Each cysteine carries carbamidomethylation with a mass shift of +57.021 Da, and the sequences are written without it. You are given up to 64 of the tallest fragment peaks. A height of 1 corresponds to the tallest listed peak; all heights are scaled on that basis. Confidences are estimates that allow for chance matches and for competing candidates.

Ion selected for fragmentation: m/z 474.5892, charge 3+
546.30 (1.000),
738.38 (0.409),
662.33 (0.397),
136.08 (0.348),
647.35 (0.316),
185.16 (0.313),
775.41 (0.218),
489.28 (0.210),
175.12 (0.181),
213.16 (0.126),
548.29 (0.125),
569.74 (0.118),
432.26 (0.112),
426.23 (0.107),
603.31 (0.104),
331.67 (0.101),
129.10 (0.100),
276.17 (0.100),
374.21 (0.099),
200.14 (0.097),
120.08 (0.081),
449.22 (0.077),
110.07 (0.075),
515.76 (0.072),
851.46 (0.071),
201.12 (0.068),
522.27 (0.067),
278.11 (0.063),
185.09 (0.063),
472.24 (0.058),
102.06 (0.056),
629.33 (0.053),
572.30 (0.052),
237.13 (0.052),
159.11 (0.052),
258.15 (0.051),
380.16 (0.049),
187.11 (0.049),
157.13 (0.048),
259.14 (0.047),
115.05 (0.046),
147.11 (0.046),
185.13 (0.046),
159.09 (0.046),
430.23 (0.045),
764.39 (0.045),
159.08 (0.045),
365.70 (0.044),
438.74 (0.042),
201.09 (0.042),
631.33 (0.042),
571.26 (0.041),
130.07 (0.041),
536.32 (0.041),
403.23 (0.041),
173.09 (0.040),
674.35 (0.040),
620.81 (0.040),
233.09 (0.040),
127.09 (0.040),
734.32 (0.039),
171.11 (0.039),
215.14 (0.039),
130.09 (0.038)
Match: DPVHVNITGGGVTR
How sure: firm
Error: +2.5 ppm
Backbone bonds with an ion: 9 of 13
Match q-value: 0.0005
Measured neutral mass: 1420.746 Da
Residues the ladder does not order: D1-H4, G11-V12
What each peak is:
546.30 (1.000) <y6>,
738.38 (0.409) <none>,
662.33 (0.397) <b6>,
136.08 (0.348) <none>,
647.35 (0.316) <y7>,
185.16 (0.313) <none>,
775.41 (0.218) <b7>,
489.28 (0.210) <y5>,
175.12 (0.181) <y1>,
213.16 (0.126) <none>,
548.29 (0.125) <b5>,
569.74 (0.118) <none>,
432.26 (0.112) <y4>,
426.23 (0.107) <none>,
603.31 (0.104) <none>,
331.67 (0.101) <b6++>,
129.10 (0.100) <none>,
276.17 (0.100) <y2>,
374.21 (0.099) <none>,
200.14 (0.097) <none>,
120.08 (0.081) <none>,
449.22 (0.077) <b4>,
110.07 (0.075) <imm H>,
515.76 (0.072) <b11-NH3++>,
851.46 (0.071) <none>,
201.12 (0.068) <internal-VT>,
522.27 (0.067) <none>,
278.11 (0.063) <none>,
185.09 (0.063) <a2>,
472.24 (0.058) <none>,
102.06 (0.056) <none>,
629.33 (0.053) <none>,
572.30 (0.052) <none>,
237.13 (0.052) <internal-VH>,
159.11 (0.052) <none>,
258.15 (0.051) <internal-GVT>,
380.16 (0.049) <none>,
187.11 (0.049) <none>,
157.13 (0.048) <none>,
259.14 (0.047) <y2-NH3>,
115.05 (0.046) <internal-GG>,
147.11 (0.046) <none>,
185.13 (0.046) <none>,
159.09 (0.046) <none>,
430.23 (0.045) <none>,
764.39 (0.045) <none>,
159.08 (0.045) <internal-TG>,
365.70 (0.044) <none>,
438.74 (0.042) <b8++>,
201.09 (0.042) <none>,
631.33 (0.042) <none>,
571.26 (0.041) <none>,
130.07 (0.041) <none>,
536.32 (0.041) <none>,
403.23 (0.041) <none>,
173.09 (0.040) <none>,
674.35 (0.040) <none>,
620.81 (0.040) <none>,
233.09 (0.040) <none>,
127.09 (0.040) <none>,
734.32 (0.039) <none>,
171.11 (0.039) <none>,
215.14 (0.039) <internal-IT>,
130.09 (0.038) <none>

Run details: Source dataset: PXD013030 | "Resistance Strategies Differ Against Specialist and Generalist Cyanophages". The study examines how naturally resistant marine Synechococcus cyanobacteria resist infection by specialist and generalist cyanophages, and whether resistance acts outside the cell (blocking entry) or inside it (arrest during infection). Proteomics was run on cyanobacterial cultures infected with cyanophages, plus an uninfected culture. Sample conditions: organism: Synechococcus; treatment: cyanophage infection. The proteins were cleaved with trypsin. Mass spectrometer Q Exactive, fragmentation HCD.